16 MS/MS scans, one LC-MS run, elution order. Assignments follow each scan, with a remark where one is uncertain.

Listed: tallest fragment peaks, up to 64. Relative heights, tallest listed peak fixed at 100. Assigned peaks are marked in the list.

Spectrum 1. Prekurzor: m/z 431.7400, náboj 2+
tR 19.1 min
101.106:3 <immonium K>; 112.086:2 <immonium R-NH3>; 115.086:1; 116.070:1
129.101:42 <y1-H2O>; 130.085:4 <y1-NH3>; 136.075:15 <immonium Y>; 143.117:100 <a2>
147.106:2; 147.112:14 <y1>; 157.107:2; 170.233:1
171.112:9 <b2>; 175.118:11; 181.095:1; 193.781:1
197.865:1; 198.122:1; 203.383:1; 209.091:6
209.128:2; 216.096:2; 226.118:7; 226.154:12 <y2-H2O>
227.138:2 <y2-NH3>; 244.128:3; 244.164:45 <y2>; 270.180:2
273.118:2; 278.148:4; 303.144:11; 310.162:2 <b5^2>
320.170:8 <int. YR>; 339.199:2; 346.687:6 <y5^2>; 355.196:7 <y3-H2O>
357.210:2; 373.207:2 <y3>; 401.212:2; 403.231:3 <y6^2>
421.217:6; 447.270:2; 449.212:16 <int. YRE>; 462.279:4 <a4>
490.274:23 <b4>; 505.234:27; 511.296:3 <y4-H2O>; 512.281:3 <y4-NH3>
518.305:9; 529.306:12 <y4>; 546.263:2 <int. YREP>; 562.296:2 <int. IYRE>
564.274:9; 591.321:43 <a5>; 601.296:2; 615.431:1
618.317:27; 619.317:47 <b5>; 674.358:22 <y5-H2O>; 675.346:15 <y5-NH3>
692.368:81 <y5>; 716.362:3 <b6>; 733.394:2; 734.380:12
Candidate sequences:
* GIYREPK | 0.99
PTMs: none
Precursor mass error: -6.3 ppm
Explained intensity: 77%
Taxon: Flavobacterium johnsoniae

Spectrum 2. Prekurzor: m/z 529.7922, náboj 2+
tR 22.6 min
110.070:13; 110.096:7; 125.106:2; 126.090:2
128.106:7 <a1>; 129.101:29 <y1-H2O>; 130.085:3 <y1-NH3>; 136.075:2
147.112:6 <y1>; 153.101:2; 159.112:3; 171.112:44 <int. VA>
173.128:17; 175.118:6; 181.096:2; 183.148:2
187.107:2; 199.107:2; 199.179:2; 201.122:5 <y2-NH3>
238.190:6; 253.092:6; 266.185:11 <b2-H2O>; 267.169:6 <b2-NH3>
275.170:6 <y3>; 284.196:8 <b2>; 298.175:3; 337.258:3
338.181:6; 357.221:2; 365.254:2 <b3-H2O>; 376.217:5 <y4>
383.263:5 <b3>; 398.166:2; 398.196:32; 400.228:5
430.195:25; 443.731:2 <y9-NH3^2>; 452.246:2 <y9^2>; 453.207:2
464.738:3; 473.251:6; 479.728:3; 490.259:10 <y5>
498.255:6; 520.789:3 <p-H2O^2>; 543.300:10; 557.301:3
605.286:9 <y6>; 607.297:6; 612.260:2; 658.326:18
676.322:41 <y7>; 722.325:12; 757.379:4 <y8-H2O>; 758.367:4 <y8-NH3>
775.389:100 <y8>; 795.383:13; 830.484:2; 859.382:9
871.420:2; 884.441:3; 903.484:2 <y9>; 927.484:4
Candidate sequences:
* (ac)-LKVADNTGAK | 0.85
* LK(ac)VADNTGAK | 0.05
PTMs: acetylation on the N-terminus
Precursor mass error: -6.5 ppm
Explained intensity: 55%
Taxon: Flavobacterium johnsoniae

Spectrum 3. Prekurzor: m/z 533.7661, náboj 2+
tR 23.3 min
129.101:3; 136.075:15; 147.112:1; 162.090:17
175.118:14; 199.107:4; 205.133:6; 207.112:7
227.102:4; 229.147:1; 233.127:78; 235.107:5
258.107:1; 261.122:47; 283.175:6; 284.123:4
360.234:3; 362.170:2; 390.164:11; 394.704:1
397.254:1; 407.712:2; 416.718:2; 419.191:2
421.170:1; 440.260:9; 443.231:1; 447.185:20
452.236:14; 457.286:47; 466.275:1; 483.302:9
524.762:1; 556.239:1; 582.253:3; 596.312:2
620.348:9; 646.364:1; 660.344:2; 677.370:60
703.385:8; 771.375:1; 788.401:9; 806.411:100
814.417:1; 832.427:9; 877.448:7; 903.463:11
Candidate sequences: none found

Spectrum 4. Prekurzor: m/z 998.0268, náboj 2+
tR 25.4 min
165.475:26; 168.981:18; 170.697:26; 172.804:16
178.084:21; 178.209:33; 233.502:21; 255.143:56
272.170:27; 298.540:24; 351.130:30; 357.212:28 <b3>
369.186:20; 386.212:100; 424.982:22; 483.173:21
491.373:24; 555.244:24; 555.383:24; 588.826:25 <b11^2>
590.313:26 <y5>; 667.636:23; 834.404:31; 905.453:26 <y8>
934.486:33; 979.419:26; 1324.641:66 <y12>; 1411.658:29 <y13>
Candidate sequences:
* KVEILSPANHSVEVNTEK selected as M+1 | 0.90
PTMs: none
Explained intensity: 24%
Taxon: Flavobacterium johnsoniae

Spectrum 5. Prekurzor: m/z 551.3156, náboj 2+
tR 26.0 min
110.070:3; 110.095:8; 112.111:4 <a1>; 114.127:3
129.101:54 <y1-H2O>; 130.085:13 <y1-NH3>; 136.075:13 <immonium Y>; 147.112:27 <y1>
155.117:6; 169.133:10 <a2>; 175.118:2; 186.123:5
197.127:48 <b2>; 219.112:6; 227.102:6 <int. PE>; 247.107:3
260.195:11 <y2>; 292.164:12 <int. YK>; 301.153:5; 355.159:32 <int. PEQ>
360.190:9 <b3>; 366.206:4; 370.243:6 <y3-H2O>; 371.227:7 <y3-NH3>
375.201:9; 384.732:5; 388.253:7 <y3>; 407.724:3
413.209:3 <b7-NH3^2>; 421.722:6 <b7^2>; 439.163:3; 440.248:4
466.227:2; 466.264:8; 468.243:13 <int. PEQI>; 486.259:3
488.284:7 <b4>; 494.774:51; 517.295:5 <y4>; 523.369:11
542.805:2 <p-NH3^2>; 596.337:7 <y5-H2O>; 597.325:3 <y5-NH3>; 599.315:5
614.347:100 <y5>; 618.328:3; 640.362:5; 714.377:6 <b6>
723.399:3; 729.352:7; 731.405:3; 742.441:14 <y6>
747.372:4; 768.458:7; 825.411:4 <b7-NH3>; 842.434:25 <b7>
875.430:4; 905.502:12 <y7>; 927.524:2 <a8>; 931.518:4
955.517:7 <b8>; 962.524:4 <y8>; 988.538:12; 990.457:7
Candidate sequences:
* (+26)-IGYKPEQIK | 0.60
* other | 0.40

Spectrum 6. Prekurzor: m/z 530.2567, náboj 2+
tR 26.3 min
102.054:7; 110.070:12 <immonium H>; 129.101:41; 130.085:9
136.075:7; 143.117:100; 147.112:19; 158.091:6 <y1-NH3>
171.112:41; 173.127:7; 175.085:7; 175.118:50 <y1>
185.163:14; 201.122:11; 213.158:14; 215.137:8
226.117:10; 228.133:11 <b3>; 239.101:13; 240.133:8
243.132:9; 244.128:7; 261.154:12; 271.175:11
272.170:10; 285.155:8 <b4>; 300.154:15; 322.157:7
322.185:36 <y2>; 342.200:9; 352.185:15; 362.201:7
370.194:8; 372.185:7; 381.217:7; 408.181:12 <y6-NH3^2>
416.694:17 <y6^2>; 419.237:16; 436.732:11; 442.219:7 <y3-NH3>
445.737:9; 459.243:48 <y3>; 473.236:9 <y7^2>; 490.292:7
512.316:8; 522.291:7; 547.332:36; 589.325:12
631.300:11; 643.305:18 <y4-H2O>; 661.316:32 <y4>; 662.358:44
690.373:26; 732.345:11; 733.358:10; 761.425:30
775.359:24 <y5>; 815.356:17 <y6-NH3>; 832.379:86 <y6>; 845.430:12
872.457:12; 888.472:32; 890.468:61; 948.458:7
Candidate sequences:
* GGLGNW(ox)HFR | 0.75
* other | 0.25

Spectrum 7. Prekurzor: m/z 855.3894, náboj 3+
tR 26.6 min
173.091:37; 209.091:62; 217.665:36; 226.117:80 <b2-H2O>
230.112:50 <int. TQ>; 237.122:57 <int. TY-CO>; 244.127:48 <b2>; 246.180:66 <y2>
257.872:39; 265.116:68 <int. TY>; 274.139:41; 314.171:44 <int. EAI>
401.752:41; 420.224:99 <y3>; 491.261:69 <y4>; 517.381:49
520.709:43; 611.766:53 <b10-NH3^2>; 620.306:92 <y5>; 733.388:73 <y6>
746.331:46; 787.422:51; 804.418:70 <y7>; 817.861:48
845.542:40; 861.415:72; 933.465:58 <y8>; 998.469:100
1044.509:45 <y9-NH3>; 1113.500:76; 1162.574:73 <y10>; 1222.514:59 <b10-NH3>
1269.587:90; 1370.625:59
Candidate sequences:
* DKYEDHHNVTYTQEAIEAC(pam)VK | 0.40
* other | 0.60

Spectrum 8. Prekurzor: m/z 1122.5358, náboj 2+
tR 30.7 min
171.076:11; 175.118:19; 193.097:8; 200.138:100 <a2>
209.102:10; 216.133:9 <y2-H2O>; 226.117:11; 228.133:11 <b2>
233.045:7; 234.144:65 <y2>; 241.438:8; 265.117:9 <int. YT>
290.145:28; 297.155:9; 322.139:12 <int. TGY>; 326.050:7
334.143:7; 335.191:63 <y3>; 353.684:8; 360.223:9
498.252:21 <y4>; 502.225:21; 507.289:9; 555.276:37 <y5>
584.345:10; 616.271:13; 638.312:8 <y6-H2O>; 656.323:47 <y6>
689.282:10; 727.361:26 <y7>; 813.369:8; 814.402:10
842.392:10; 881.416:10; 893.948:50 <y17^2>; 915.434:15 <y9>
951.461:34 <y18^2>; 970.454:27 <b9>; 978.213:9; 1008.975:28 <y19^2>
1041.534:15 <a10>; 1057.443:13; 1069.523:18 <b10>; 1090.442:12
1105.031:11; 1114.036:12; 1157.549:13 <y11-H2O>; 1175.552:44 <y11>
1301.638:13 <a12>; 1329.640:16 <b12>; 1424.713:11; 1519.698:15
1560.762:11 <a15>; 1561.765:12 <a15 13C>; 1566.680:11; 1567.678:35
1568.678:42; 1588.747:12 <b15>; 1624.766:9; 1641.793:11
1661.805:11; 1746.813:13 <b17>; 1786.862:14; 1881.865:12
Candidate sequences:
* NIN(deam)DGEAVRVPYSTATGYTSK | 0.98
PTMs: deamidation on N3
Precursor mass error: -6.0 ppm
Explained intensity: 61%
Taxon: Flavobacterium johnsoniae

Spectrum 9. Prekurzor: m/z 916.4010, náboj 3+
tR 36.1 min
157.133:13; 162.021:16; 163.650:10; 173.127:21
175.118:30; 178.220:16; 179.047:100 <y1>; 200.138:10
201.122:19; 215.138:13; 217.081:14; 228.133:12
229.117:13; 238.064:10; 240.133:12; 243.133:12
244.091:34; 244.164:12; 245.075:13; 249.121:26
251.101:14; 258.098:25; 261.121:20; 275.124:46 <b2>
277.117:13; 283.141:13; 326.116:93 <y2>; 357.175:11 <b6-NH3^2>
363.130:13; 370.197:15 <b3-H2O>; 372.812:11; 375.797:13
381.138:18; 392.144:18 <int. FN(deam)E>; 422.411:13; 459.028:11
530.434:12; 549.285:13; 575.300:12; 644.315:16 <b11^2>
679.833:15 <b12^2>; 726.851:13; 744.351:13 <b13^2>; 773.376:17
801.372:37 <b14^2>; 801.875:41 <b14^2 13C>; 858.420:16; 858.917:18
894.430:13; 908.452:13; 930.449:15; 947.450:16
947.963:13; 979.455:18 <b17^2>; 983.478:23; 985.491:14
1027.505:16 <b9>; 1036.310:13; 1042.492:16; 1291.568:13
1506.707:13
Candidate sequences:
* HHIEGRPAEM(ox)IAENLQDAFN(deam)EFC(cam) selected as M+2 | 0.80
* HHIEGRPAEM(ox)IAEN(deam)LQDAFNEFC(cam) selected as M+2 | 0.05
* other | 0.15
Taxon: Flavobacterium johnsoniae

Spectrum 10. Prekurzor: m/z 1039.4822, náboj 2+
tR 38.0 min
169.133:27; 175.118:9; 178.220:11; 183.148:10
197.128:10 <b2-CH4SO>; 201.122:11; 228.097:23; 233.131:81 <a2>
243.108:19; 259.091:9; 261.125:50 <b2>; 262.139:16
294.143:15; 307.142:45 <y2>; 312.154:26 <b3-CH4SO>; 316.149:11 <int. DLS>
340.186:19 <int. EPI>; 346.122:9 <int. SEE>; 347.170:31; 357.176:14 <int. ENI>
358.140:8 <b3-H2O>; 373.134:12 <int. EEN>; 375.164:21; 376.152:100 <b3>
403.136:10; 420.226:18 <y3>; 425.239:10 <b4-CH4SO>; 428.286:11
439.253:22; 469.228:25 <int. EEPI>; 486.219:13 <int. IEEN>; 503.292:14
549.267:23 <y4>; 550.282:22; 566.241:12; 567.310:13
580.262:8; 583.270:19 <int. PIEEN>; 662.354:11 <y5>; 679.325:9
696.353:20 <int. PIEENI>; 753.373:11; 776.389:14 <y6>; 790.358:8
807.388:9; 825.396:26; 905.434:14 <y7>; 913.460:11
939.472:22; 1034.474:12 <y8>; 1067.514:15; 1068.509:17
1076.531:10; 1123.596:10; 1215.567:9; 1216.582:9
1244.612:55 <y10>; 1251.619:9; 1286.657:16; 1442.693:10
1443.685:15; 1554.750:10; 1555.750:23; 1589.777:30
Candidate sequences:
* M(ox)IDLSEEPIEENIEIC(cam)K | 0.99
PTMs: oxidation on M1 and carbamidomethylation on C16
Precursor mass error: -4.7 ppm
Explained intensity: 51%
Taxon: Flavobacterium johnsoniae

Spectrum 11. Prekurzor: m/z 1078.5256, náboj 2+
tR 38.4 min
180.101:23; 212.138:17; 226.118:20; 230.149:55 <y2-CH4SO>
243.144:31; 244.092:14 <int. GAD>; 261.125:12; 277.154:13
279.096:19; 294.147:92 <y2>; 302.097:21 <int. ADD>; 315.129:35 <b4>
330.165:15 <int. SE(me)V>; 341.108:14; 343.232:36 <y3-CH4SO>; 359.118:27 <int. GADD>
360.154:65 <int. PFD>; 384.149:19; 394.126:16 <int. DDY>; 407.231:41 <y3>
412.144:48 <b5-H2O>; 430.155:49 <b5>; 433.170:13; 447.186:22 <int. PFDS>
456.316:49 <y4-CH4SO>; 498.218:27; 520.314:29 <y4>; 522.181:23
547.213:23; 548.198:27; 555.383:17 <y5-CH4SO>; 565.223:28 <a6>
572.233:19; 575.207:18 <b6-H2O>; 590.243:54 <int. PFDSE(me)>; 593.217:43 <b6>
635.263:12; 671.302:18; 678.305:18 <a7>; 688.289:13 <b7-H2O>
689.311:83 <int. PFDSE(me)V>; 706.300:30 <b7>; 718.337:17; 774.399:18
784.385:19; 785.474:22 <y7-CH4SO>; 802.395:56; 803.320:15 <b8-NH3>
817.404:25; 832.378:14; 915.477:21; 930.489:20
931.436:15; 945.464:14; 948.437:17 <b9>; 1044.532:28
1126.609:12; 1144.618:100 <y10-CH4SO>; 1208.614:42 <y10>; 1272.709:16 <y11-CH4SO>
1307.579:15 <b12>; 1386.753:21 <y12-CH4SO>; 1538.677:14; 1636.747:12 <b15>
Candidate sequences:
* AGADDYLNKPFDSE(me)VLLM(ox)K | 0.85
* other | 0.15
PTMs: methylation on E14 and oxidation on M18
Precursor mass error: -6.5 ppm
Explained intensity: 66%
Taxon: Flavobacterium johnsoniae

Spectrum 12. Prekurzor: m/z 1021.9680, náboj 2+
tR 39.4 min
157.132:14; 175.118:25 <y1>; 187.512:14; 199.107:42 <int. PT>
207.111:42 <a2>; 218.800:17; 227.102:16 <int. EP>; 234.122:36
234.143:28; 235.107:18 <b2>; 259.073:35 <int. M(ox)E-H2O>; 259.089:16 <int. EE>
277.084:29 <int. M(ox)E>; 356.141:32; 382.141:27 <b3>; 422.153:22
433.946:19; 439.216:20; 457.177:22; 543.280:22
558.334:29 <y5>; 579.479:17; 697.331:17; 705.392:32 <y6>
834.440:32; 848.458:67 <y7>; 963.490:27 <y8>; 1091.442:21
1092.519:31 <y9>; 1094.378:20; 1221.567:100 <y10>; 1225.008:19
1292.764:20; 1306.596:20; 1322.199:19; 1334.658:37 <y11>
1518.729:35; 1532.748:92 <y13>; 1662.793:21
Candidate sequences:
* SFM(ox)EPTIEEDE(me)FGQVVR | 0.85
* other | 0.15
PTMs: oxidation on M3 and methylation on E11
Precursor mass error: -4.3 ppm
Explained intensity: 58%
Taxon: Flavobacterium johnsoniae

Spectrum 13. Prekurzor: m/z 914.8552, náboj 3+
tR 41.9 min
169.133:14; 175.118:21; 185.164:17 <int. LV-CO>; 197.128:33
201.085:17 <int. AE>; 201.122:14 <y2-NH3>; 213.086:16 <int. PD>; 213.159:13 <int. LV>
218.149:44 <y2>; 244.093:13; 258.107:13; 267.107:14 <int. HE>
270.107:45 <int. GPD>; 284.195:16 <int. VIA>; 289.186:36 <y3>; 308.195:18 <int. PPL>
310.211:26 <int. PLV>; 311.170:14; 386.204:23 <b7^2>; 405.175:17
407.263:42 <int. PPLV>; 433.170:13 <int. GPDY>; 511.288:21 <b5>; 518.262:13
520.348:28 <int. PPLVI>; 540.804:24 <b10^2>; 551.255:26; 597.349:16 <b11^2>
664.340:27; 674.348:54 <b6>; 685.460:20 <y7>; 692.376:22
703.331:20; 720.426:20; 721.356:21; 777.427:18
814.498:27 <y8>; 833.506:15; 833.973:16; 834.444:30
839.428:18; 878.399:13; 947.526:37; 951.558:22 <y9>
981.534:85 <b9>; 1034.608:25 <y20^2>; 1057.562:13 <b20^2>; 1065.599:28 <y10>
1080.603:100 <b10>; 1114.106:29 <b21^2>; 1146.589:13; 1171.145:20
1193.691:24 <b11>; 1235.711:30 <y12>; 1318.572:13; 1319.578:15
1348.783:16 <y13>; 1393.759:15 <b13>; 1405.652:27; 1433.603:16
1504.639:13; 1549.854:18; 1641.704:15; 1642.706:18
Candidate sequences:
* KIGPDYPPLVIAEIGINHEGLLIAAK selected as M+1 | 0.99
PTMs: none
Explained intensity: 61%
Taxon: Flavobacterium johnsoniae

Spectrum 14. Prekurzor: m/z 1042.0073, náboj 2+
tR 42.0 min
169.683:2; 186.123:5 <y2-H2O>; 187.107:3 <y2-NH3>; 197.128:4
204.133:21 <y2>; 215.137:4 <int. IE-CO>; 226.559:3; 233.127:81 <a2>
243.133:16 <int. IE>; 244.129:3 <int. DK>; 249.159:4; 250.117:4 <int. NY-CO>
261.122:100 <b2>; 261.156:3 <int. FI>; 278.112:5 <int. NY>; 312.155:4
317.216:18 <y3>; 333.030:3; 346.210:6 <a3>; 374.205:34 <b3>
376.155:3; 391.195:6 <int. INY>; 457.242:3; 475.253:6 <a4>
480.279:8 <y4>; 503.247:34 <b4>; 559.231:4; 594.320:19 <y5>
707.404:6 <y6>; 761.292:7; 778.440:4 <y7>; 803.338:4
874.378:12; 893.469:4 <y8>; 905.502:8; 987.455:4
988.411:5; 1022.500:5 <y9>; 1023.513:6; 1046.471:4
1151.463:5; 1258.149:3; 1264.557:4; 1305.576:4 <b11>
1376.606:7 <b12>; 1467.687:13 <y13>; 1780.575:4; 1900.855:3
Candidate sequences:
* (+26)-SFIEISDDKEDAINYLGK | 0.90
PTMs: an acetaldehyde adduct on the N-terminus
Precursor mass error: -7.5 ppm
Explained intensity: 81%
Taxon: Flavobacterium johnsoniae

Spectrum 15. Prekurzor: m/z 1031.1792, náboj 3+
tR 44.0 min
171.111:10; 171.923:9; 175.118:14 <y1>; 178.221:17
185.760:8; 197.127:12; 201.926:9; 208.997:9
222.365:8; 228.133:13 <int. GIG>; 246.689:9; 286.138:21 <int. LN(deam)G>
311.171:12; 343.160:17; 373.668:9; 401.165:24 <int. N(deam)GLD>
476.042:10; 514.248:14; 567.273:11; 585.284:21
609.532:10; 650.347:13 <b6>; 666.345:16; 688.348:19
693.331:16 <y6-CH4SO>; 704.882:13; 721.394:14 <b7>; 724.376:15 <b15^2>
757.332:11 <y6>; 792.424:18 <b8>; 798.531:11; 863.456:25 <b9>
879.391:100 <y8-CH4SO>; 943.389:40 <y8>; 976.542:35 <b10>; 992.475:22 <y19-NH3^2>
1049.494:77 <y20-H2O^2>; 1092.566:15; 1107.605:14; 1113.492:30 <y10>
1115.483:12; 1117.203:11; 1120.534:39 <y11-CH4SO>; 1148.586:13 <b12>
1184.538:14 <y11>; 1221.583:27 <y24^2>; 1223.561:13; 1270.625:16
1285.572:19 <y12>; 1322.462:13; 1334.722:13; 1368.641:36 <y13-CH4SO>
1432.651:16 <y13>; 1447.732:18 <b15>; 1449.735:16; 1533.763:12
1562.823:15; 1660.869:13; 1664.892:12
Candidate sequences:
* KTIGSYAAALN(deam)GLDAIVFTAGIGENSSFM(ox)R | 0.85
* other | 0.15
PTMs: deamidation on N11 and oxidation on M29
Precursor mass error: -5.6 ppm
Explained intensity: 61%
Taxon: Flavobacterium johnsoniae

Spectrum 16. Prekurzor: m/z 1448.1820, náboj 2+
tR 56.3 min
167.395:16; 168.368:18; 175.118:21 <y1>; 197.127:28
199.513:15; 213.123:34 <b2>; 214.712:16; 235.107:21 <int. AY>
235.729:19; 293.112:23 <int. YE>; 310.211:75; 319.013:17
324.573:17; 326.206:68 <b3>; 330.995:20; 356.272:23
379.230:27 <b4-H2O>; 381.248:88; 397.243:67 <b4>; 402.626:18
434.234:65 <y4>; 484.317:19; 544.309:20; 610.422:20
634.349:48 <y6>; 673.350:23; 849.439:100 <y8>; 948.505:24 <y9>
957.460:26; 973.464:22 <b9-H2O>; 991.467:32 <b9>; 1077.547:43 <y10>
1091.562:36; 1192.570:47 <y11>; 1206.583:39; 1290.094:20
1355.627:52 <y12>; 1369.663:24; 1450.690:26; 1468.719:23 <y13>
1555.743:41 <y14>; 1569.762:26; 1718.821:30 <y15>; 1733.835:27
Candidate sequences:
* (ac)-LGLAYESNTWYSLYDEVSQSLGTTR | 0.85
* other | 0.15
PTMs: acetylation on the N-terminus
Precursor mass error: -4.0 ppm
Explained intensity: 54%
Taxon: Flavobacterium johnsoniae

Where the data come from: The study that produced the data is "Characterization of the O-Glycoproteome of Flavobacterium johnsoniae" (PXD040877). In terms of species, the sample is from Flavobacterium johnsoniae UW101. The sample: strain: UW101; material: soluble fraction; extract: SDS-PAGE gel bands, trypsin digest. Digested with trypsin. Measurements were performed with Orbitrap Fusion Lumos as the instrument.